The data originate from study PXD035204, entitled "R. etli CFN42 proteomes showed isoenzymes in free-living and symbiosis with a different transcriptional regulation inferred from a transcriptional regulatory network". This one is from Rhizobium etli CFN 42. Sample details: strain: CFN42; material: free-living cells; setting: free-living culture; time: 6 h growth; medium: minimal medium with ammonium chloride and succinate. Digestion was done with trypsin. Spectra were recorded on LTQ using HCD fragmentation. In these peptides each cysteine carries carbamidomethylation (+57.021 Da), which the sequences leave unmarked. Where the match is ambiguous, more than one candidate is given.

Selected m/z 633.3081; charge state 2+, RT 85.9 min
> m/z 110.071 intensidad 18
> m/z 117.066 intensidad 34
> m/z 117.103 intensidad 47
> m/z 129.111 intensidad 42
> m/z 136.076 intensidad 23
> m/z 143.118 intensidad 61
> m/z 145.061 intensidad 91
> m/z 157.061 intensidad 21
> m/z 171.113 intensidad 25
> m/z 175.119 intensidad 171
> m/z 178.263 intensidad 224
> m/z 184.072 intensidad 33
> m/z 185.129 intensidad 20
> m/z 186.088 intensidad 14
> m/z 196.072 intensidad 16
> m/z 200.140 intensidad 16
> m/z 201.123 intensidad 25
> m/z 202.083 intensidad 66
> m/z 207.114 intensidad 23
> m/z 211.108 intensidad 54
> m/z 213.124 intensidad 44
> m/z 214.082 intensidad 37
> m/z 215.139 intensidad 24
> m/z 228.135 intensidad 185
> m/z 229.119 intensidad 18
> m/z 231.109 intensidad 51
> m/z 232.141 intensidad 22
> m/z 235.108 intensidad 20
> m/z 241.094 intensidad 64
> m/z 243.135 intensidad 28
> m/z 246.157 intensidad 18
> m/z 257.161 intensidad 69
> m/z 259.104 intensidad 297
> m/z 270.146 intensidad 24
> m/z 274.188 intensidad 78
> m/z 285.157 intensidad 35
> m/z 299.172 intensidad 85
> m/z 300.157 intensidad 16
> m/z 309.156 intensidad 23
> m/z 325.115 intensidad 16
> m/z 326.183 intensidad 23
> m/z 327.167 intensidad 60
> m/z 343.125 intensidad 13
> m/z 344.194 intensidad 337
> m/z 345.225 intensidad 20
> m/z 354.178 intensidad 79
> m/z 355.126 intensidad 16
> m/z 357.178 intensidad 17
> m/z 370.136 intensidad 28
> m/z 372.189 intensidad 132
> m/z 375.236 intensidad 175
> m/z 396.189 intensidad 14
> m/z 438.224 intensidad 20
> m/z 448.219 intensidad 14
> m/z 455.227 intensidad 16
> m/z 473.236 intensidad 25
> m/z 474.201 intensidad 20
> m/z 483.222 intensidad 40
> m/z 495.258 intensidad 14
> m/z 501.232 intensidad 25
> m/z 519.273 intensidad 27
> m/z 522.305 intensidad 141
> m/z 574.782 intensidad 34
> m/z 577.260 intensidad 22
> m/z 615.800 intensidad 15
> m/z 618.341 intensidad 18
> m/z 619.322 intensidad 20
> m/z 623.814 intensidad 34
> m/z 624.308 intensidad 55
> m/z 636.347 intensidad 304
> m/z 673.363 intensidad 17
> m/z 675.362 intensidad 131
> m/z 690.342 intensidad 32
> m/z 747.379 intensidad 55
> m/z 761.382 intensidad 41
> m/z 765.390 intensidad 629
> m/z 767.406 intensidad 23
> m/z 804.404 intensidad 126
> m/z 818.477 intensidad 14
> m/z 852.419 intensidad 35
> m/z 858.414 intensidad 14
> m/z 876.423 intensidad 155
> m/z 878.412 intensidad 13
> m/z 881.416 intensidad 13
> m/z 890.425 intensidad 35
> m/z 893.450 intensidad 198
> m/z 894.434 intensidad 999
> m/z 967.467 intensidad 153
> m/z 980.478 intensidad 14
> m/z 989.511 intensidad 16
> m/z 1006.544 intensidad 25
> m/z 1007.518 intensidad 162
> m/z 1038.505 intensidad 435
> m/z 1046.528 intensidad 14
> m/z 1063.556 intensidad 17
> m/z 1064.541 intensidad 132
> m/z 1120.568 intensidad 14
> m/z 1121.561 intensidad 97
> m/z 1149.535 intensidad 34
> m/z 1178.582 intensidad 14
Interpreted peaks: 175.119 y1, 274.188 y2, 375.236 y3, 522.305 y4, 636.347 y5, 765.390 y6, 894.434 y7, 1007.518 y8, 1064.541 y9, 1121.561 y10, 1178.582 y11, 145.061 b2, 202.083 b3, 259.104 b4, 372.189 b5, 501.232 b6, 257.161 y2-NH3, 618.341 y5-H2O, 619.322 y5-NH3, 747.379 y6-H2O, 876.423 y7-H2O, 989.511 y8-H2O, 495.258 y8-H2O^2+, 1046.528 y9-H2O, 184.072 b3-H2O, 241.094 b4-H2O, 354.178 b5-H2O, 483.222 b6-H2O, 117.066 a2, 231.109 a4, 344.194 a5, 473.236 a6, 624.308 prec-H2O^2+, 143.118 internal GL-CO, 171.113 internal GL, 201.123 internal TV, 215.139 internal LQ(deam)-CO, 228.135 internal GGL, 243.135 internal LQ(deam), 285.157 internal GGGL, 300.157 internal GLQ(deam), 357.178 internal GGLQ(deam)
Match: SGGGLQ(deam)ENFTVR, 0.99
Modifications: deamidation on Q6
Molecular formula: C53H84N16O20
Monoisotopic mass: 1264.6048 Da
Matched intensity: 66%
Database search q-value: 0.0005
From protein: Large ribosomal subunit protein bL19 (rplS, Q2K379)
Position in protein: 55-66
Species: Rhizobium etli
Observed mass: 1264.602 Da
Order taken from the database: none